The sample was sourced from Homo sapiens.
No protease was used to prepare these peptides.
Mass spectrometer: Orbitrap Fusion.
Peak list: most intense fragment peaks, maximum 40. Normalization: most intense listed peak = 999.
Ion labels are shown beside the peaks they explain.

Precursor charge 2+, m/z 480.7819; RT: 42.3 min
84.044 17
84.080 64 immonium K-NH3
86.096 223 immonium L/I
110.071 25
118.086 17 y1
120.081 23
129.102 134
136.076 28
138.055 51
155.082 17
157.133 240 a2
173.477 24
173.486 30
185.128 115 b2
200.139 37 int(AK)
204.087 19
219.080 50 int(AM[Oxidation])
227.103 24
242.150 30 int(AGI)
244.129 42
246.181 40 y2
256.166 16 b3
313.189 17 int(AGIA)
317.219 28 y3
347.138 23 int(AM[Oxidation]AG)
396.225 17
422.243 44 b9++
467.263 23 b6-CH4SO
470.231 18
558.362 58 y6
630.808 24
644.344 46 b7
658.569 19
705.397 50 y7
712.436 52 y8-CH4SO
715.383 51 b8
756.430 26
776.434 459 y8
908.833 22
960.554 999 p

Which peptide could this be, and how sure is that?
AIAM[Oxidation]AGIAKV (prob. 99%)

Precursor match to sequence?
The computed m/z is 480.7810; the error is therefore +1.9 ppm.